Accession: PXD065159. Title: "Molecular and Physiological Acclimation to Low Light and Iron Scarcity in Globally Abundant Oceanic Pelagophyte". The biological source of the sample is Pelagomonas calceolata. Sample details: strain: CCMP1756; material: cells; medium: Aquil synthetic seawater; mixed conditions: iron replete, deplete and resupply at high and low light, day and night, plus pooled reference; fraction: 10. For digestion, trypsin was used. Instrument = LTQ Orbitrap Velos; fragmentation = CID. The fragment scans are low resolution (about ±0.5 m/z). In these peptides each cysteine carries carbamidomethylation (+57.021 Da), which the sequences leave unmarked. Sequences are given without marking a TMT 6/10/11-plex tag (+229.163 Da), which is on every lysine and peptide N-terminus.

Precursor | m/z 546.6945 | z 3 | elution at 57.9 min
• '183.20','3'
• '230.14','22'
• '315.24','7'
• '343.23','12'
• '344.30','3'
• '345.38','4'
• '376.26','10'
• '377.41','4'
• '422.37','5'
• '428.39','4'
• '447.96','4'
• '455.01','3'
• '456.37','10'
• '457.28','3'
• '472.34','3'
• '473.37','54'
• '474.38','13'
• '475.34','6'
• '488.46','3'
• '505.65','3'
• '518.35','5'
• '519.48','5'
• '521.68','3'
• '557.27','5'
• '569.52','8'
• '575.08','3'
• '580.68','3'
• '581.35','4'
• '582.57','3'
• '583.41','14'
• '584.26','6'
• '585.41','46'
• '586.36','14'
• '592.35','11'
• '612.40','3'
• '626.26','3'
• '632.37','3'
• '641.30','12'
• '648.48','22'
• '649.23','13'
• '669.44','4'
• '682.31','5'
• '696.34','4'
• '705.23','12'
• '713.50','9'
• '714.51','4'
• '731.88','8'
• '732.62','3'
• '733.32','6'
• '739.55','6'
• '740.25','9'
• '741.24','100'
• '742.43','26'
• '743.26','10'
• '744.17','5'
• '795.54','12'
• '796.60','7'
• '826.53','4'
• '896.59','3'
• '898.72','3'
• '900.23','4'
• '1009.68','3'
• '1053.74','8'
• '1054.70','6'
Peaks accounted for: 473.37 is y2 | 585.41 is b3 | 648.48 is y9^2 | 586.36 is b3 13C | 474.38 is y2 13C | 343.23 is b1 | 795.54 is b5 | 592.35 is y8^2 | 456.37 is b2 | 376.26 is y1 | 713.50 is y4-NH3 | 1053.74 is y7 | 796.60 is b5 13C | 1054.70 is y7 13C | 422.37 is y5^2 | 714.51 is y4-NH3 13C | 826.53 is y5-NH3 | 428.39 is a2 | 612.40 is y3-NH3 | 457.28 is b2 13C | 455.01 is b6^2 | 1009.68 is b7
Sequence: LLEPIITRPK
P(correct): 99%
Modifications: only the fixed ones; Chemical formula: C71[13C]8H138N16[15N]2O18; Monoisotopic mass: 1637.0646 Da; Explained intensity: 42%; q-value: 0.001; Protein: TRAF3-interacting protein 1 (PECAL_4P09260, A0A8J2SVM5); Protein positions: 208-217; Residues the ladder does not order: P4-I5